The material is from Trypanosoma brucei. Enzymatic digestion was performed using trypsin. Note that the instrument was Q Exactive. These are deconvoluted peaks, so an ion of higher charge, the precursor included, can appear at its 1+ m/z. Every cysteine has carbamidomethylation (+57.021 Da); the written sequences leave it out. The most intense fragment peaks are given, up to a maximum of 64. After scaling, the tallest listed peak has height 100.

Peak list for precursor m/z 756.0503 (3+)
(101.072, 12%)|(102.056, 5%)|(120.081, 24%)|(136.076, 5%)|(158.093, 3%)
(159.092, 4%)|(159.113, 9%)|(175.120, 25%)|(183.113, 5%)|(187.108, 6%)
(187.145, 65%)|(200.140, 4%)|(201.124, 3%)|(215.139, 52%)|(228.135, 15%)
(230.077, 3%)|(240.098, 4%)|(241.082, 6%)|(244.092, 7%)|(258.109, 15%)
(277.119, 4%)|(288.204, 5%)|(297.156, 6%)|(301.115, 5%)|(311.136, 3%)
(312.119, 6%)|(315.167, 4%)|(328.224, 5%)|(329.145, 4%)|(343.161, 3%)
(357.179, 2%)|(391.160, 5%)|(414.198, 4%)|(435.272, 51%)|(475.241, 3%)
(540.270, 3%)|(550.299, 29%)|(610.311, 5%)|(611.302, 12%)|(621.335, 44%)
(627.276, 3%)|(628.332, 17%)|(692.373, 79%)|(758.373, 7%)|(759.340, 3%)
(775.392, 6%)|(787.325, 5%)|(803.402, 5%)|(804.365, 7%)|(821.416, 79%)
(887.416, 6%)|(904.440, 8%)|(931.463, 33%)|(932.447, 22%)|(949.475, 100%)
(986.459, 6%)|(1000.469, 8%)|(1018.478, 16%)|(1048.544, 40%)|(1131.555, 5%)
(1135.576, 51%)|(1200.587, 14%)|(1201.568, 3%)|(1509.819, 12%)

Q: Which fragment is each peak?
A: 175.12: y1, 288.20: y2, 435.27: y3, 550.30: y4, 621.34: y5, 692.37: y6, 821.42: y7, 949.48: y8, 475.24: y8++, 1048.54: y9, 1135.58: y10, 215.14: b2, 328.22: b3, 628.33: b6, 775.39: b7, 904.44: b8, 1018.48: b9, 158.09: y1-NH3, 803.40: y7-H2O, 931.46: y8-H2O, 932.45: y8-NH3, 540.27: b5-NH3, 611.30: b6-NH3, 758.37: b7-NH3, 887.42: b8-NH3, 1000.47: b9-H2O, 1200.59: b11-H2O, 1201.57: b11-NH3, 187.15: a2, 159.11: int. SV-CO, 183.11: int. LS-H2O, 187.11: int. SV, 200.14: int. NL-CO, 201.12: int. LS, 228.14: int. NL, 230.08: int. DN, 240.10: int. QE-H2O, 244.09: int. EN, 258.11: int. QE, 277.12: int. FE, 297.16: int. NLS-H2O, 301.12: int. DNA, 311.14: int. QEA-H2O, 315.17: int. NLS, 329.15: int. QEA, 343.16: int. IDN, 357.18: int. ENL, 391.16: int. FEN, 414.20: int. IDNA, 101.07: imm Q, 102.06: imm E, 120.08: imm F

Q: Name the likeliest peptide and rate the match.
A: TLIDNAFENLSVQEAADFLR, probability 0.99